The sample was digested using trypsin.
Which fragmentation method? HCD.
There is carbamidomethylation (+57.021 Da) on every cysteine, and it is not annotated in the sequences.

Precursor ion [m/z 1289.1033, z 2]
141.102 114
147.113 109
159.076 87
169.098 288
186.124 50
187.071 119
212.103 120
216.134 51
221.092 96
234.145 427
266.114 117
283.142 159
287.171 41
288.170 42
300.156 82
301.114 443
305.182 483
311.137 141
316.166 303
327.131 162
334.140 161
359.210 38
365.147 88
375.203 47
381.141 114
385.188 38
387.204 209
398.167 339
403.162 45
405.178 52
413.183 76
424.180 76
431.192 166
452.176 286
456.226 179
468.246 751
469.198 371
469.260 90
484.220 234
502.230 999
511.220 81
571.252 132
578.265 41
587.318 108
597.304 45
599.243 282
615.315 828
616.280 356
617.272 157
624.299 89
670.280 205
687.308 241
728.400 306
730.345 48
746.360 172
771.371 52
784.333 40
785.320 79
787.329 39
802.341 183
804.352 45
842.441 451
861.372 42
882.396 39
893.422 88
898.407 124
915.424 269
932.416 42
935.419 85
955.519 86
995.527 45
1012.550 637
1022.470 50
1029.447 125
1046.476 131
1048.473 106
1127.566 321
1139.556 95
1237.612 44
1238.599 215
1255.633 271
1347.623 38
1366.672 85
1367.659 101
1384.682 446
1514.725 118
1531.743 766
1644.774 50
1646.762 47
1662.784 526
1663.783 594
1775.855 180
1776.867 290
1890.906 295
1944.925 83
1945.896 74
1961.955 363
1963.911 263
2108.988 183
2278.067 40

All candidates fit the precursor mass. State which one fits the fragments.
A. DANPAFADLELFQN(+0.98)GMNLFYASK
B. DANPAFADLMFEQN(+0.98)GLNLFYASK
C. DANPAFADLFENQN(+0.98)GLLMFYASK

(B)
How many b and y ions match? 20 for A, 27 for B and 19 for C.

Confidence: very high, 99%
Peak annotations: 141.10 [internal PA-CO], 147.11 [y1], 159.08 [a2], 169.10 [internal PA], 187.07 [b2], 212.10 [internal NP], 216.13 [y2-H2O], 234.15 [y2], 283.14 [internal ANP], 287.17 [y3-H2O], 300.16 [internal ADL], 301.11 [b3], 305.18 [y3], 311.14 [internal FY], 316.17 [internal PAF], 334.14 [internal FAD], 375.20 [internal NLF], 381.14 [b4-NH3], 387.20 [internal PAFA], 398.17 [b4], 405.18 [internal FEQ], 452.18 [b5-NH3], 468.25 [y4], 469.20 [b5], 502.23 [internal PAFAD], 597.30 [y5-H2O], 599.24 [b6-NH3], 615.32 [y5], 616.28 [b6], 670.28 [b7-NH3], 687.31 [b7], 728.40 [y6], 784.33 [b8-H2O], 785.32 [b8-NH3], 802.34 [b8], 842.44 [y7], 898.41 [b9-NH3], 915.42 [b9], 955.52 [y8], 995.53 [y9-NH3], 1012.55 [y9], 1029.45 [b10-NH3], 1046.48 [b10], 1127.57 [y10], 1237.61 [y11-H2O], 1238.60 [y11-NH3], 1255.63 [y11], 1366.67 [y12-H2O], 1367.66 [y12-NH3], 1384.68 [y12], 1514.73 [y13-NH3], 1531.74 [y13], 1644.77 [y14-H2O], 1662.78 [y14], 1663.78 [y14+i], 1775.86 [y15], 1776.87 [y15+i], 1890.91 [y16], 1944.93 [y17-NH3], 1945.90 [b18-NH3], 1961.96 [y17], 2108.99 [y18]